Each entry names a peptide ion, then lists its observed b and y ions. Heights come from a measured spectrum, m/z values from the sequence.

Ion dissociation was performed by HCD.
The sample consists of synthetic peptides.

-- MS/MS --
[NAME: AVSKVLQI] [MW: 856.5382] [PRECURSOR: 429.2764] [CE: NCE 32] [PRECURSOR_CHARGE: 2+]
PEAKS
* m=132.102 h=6699 y1
* m=171.113 h=9302 b2
* m=258.145 h=600 b3
* m=260.160 h=2400 y2
* m=299.700 h=200 b6++
* m=373.245 h=2200 y3
* m=386.240 h=1400 b4
* m=472.313 h=500 y4
* m=485.308 h=4800 b5
* m=598.392 h=3601 b6
* m=600.408 h=1000 y5
* m=687.440 h=10000 y6
* m=726.451 h=1200 b7
* m=786.508 h=400 y7

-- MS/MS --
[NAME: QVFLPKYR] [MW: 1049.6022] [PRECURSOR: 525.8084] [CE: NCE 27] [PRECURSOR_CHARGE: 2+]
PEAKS
* m=175.119 h=600 y1
* m=228.134 h=2700 b2
* m=282.169 h=500 y4++
* m=338.182 h=300 y2
* m=338.711 h=500 y5++
* m=375.203 h=1400 b3
* m=412.245 h=1500 y6++
* m=461.779 h=500 y7++
* m=466.277 h=300 y3
* m=488.287 h=500 b4
* m=563.330 h=10000 y4
* m=676.414 h=2100 y5
* m=823.482 h=8398 y6
* m=922.551 h=300 y7

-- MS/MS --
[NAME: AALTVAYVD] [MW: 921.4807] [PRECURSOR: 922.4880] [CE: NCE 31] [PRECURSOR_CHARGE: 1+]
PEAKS
* m=143.081 h=1464 b2
* m=233.113 h=3901 y2
* m=256.166 h=5854 b3
* m=357.213 h=10000 b4
* m=456.282 h=6099 b5
* m=527.319 h=6099 b6
* m=690.382 h=1951 b7